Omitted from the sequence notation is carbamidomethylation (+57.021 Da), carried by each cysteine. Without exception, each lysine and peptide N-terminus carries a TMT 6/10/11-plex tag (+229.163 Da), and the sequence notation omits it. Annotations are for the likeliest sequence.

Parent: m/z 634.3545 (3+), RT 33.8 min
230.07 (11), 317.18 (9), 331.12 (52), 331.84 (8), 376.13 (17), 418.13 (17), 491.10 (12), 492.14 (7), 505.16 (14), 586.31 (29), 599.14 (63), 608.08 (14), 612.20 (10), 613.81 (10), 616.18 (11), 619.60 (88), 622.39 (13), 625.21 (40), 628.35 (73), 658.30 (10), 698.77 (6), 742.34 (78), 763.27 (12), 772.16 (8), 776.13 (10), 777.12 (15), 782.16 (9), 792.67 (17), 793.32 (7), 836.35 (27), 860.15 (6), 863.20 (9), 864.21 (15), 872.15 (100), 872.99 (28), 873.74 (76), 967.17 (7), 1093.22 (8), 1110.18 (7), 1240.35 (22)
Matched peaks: 376.13 [y(1) +K], 505.16 [y(2) +E], 331.12 [y(3)^2 +R], 658.30 [y(9)^2], 742.34 [y(11)^2 +PA], 792.67 [y(12)^2 +T], 317.18 [b(1) +S], 418.13 [b(2) +T], 586.31 [b(4) +PA], 698.77 [b(11)^2], 763.27 [b(12)^2 +E], 612.20 [b(10)-18^2 or b(10)-17^2], 628.35 [parent-18^3]
Candidate: STPAPVNQTDREK
How sure: 0.99
PTMs: only the fixed ones
Calculated mass: 1900.0420 Da
Precursor mass error: -0.2 ppm
Intensity explained: 35%
Source protein: Neuron navigator 1 (Nav1, Q8CH77)
Organism: Mus musculus
Precursor neutral mass: 1900.042 Da
Stretches of unproven order: P3-A4, P5-D10

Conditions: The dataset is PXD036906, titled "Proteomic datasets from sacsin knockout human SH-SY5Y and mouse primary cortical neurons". The biological material was derived from Mus musculus. Digested with trypsin. Fragmentation | CID. The fragment scans are low resolution (about ±0.5 m/z).